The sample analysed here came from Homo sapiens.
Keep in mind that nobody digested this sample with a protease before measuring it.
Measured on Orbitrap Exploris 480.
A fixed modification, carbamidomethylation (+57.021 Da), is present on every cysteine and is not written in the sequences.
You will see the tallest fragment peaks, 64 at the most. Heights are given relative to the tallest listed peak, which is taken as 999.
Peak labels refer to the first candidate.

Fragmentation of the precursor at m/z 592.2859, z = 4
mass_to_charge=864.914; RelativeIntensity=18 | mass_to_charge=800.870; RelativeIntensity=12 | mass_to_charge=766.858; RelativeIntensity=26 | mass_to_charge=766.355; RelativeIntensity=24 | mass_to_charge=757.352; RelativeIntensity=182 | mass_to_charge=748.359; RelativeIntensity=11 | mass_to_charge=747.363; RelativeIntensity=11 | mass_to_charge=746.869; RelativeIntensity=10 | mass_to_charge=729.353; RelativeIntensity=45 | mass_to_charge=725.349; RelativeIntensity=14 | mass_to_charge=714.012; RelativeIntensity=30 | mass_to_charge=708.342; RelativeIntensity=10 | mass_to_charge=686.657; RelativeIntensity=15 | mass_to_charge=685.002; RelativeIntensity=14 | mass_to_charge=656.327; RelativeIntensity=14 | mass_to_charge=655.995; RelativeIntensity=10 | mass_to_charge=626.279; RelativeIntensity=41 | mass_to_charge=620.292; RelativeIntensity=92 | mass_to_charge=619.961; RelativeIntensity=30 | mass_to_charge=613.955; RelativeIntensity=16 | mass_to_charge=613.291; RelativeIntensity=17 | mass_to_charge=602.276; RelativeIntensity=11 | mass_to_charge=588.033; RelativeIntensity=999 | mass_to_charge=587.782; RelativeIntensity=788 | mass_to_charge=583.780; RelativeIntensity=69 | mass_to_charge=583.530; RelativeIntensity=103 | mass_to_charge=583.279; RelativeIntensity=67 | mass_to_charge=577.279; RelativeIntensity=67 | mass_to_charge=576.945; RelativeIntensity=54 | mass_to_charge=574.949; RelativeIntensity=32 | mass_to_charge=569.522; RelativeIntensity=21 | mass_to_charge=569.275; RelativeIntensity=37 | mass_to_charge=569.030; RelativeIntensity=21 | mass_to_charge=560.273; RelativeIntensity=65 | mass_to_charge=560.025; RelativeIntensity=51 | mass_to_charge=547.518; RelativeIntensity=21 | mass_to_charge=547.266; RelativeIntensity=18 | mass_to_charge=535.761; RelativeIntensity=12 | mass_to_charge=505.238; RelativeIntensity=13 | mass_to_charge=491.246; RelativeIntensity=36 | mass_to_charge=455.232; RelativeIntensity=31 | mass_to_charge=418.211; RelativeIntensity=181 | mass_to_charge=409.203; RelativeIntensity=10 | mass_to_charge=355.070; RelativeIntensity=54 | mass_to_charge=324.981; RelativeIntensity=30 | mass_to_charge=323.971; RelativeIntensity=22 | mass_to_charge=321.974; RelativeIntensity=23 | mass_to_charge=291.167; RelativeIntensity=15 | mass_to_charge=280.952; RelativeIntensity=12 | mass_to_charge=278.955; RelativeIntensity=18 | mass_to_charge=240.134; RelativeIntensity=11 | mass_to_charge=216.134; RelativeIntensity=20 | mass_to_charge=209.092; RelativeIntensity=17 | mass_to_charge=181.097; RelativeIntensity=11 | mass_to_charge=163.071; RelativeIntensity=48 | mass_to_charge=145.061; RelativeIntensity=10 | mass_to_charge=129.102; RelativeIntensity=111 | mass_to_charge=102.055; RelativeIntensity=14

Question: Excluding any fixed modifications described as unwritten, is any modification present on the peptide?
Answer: No reportable modification.

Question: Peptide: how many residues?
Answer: It has 21 residues.

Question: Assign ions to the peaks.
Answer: 163.07 -> y2 +SG, 291.17 -> y3 +K, 491.25 -> y5 +AE, 620.29 -> y6 +E, 418.21 -> y8²⁺ +SK, 455.23 -> y12³⁺, 746.87 -> y13²⁺ +E, 574.95 -> y15³⁺ +VM, 613.29 -> y16³⁺ +D, 656.00 -> y17³⁺ +K, 685.00 -> y18³⁺ +S, 714.01 -> y19³⁺ +S, 535.76 -> y19⁴⁺, 560.03 -> y20⁴⁺ +P, 766.36 -> b13²⁺, 145.06 -> y2-H2O, 602.28 -> y6-H2O, 409.20 -> y8-H2O²⁺, 209.09 -> b2-H2O, 626.28 -> b6-H2O, 725.35 -> b7-H2O, 757.35 -> b13-H2O²⁺, 800.87 -> b14-H2O²⁺, 864.91 -> b15-H2O²⁺, 102.06 -> a1, 587.78 -> p-H2O⁴⁺, 588.03 -> p-NH3⁴⁺, 216.13 -> SK internal, 560.27 -> y20⁴⁺+i, 656.33 -> y17³⁺+i, 766.86 -> b13²⁺+i

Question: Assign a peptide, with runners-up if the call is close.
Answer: EPSSKDVMEKREDSKEAEKSG
Match probability: 99%